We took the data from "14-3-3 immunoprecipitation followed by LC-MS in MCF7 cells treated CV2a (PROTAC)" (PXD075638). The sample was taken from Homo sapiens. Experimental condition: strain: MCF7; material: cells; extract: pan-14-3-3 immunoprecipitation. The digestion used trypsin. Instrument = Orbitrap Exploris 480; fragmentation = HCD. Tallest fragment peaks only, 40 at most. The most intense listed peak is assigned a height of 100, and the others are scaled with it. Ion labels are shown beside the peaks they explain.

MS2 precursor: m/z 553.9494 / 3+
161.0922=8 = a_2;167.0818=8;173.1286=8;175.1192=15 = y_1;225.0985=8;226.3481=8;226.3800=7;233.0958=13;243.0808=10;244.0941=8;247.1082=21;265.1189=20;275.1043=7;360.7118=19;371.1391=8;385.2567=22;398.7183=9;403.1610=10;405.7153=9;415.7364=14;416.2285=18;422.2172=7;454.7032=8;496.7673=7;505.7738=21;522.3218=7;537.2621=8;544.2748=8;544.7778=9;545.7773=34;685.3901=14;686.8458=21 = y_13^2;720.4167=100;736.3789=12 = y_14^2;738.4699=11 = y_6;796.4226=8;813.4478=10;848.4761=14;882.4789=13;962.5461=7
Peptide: STVGSSDNSSPQPLKR, good, 90%
Elemental formula: C67H114N22O27; Protein match: Doublecortin domain-containing protein 2 (DCDC2, Q9UHG0); Organism: Homo sapiens; Neutral mass: 1658.826 Da; Residues whose order the peaks leave open: S1-T2, G4-S10, P11-K15